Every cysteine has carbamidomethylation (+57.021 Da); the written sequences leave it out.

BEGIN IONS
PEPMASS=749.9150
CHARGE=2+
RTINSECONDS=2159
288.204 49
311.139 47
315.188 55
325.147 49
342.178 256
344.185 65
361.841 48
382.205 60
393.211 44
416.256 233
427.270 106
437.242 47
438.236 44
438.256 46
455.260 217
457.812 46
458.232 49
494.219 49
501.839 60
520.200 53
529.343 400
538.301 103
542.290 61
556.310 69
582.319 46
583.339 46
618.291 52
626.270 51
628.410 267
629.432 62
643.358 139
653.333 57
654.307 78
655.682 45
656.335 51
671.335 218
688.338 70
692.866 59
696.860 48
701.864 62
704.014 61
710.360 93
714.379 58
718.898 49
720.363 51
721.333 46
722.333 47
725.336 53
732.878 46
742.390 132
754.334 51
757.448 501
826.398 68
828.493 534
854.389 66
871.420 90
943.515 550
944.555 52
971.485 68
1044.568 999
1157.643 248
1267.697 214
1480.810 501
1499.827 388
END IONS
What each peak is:
* 288.204 = y2
* 416.256 = y3
* 529.343 = y4
* 628.410 = y5
* 757.448 = y6
* 828.493 = y7
* 943.515 = y8
* 1044.568 = y9
* 1157.643 = y10
* 643.358 = y11++
* 342.178 = b3
* 455.260 = b4
* 556.310 = b5
* 671.335 = b6
* 871.420 = b8
* 1267.697 = y11-H2O
* 325.147 = b3-NH3
* 437.242 = b4-H2O
* 438.236 = b4-NH3
* 538.301 = b5-H2O
* 653.333 = b6-H2O
* 654.307 = b6-NH3
* 725.336 = b7-NH3
* 854.389 = b8-NH3
Best match: VNQLTDAEVLQIR (confident)
Mods: none; Elemental formula: C64H111N19O22; Monoisotopic mass: 1497.8151 Da; Precursor mass error: +0.2 ppm; Explained intensity: 64%; Bonds covered: 10 of 12; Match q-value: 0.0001; Protein: Small ribosomal subunit protein uS13 (rpsM, B8H4F6); Location: 45-57; Neutral mass: 1497.815 Da; Order not shown by the fragments: V1-N2, I12-R13

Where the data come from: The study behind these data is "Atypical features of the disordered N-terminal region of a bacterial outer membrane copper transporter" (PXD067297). Organism(s): Caulobacter vibrioides NA1000. Sample details: strain: NA1000; medium: PYE. The protease used was trypsin. For these measurements the instrument was timsTOF Pro.